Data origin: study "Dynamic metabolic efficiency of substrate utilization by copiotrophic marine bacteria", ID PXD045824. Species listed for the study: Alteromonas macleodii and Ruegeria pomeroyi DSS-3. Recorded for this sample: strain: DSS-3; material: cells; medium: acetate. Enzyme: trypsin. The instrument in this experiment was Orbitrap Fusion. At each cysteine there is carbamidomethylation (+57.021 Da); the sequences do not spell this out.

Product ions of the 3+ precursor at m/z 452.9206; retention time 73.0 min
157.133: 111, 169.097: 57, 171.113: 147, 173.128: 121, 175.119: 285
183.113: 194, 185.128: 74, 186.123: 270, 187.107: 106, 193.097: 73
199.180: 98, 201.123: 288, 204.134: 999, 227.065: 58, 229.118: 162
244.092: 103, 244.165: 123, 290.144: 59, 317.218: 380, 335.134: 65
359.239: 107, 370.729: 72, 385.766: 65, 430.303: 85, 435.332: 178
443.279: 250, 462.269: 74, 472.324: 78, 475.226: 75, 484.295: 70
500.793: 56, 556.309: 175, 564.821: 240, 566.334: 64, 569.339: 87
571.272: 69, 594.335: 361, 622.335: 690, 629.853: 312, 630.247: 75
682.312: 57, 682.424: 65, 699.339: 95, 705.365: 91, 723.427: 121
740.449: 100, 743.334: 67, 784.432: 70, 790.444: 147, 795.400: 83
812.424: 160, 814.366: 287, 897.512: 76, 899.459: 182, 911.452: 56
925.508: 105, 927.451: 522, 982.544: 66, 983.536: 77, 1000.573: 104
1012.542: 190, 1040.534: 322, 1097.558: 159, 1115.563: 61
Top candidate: IDQDDRIALLGK
Confidence: confident
Mods: none
Precursor mass error: -0.7 ppm
Share of listed intensity explained: 55%
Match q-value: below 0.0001
Protein: ABC transporter, ATP-binding protein (SPO2446, Q5LQP2)
Protein positions: 332-343
Species: Ruegeria pomeroyi
Neutral mass: 1355.740 Da
Order not shown by the fragments: I7-A8, G11-K12
Ion assignments: 204.134 [y2 +GK], 317.218 [y3 +L], 430.303 [y4 +L], 385.766 [y7²⁺ +RIA], 443.279 [y8²⁺ +D], 1000.573 [y9 +D], 500.793 [y9²⁺], 564.821 [y10²⁺ +Q], 622.335 [y11²⁺ +D], 229.118 [b2 +ID], 743.334 [b6], 927.451 [b8 +IA], 1040.534 [b9 +L], 186.123 [y2-H2O], 187.107 [y2-NH3], 556.309 [y10-NH3²⁺], 201.123 [a2], 899.459 [a8], 1012.542 [a9], 157.133 [int IA-CO], 171.113 [int LG], 185.128 [int IA], 244.092 [int DQ]